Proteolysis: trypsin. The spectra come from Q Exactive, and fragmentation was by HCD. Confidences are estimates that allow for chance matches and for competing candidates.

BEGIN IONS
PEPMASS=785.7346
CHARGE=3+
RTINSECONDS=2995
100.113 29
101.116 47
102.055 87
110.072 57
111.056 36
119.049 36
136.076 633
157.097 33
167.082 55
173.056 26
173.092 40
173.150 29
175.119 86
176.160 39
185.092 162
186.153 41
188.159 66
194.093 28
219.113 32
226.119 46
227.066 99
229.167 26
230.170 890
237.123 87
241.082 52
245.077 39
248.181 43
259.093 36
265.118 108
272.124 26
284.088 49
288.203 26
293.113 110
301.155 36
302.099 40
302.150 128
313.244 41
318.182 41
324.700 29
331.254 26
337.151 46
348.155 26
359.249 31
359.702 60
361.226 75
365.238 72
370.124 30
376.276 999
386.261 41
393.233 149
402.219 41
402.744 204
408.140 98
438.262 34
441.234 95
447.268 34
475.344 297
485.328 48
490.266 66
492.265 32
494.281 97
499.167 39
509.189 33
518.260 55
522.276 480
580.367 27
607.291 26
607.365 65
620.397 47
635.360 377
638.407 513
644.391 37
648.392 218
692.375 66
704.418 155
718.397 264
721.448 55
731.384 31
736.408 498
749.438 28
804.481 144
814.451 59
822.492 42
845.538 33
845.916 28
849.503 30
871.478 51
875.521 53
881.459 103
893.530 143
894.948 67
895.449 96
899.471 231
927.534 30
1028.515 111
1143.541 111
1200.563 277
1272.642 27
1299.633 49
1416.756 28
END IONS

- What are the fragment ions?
  393.233  b1 +(+229.16)-Y
522.276  b2 +E
635.360  b3 +I
736.408  b4 +T
899.471  b5 +Y
1028.515  b6 +E
1143.541  b7 +D
1200.563  b8 +G
1299.633  b9 +V
718.397  b4-H2O
881.459  b5-H2O
365.238  a1
494.281  a2
607.365  a3
871.478  a5
272.124  internal-DGV
284.088  internal-EDG-H2O
302.099  internal-EDG
408.140  internal-YED
509.189  internal-TYED
620.397  internal-YVK(+229.16)
102.055  imm. E
136.076  imm. Y
230.170  tag ion

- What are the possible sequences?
  * (+229.16)-YEITYEDGVATMYVK(+229.16)D (prob. 99%)

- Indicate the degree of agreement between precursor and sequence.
  Since the calculated m/z is 785.7325, the error works out to +2.6 ppm.

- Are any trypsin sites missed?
  missed=1; after K15.